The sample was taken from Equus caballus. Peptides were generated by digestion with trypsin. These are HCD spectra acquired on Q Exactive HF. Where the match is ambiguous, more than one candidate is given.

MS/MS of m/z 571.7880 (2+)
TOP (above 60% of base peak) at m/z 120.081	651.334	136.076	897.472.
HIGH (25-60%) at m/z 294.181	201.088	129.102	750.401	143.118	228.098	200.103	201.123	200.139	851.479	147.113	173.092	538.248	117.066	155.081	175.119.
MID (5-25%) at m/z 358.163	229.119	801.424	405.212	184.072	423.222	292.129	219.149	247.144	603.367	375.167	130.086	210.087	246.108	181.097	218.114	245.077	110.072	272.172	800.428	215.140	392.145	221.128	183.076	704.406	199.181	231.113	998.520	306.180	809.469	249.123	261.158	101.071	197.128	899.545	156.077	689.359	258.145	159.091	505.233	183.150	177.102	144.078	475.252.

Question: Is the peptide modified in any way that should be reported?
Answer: Yes, it bears carbamidomethylation on the N-terminus.

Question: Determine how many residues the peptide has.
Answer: It has 9 residues.

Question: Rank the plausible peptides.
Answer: [+57.0215]-STFVLDEFK
P(correct): 85%
Lower-ranked matches: something unlisted, probability 15%

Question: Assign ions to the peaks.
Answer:
  117.07 a1
  120.08 imm F
  129.10 y1-H2O
  130.09 y1-NH3
  147.11 y1
  218.11 a2
  228.10 b2-H2O
  246.11 b2
  294.18 y2
  358.16 internal LDE
  375.17 b3-H2O
  392.15 internal DEF
  405.21 y3-H2O
  423.22 y3
  475.25 internal FVLD
  505.23 internal LDEF
  538.25 y4
  651.33 y5
  750.40 y6
  897.47 y7
  998.52 y8

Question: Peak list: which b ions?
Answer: b2.

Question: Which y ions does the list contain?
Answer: y1, y2, y3, y4, y5, y6, y7 and y8.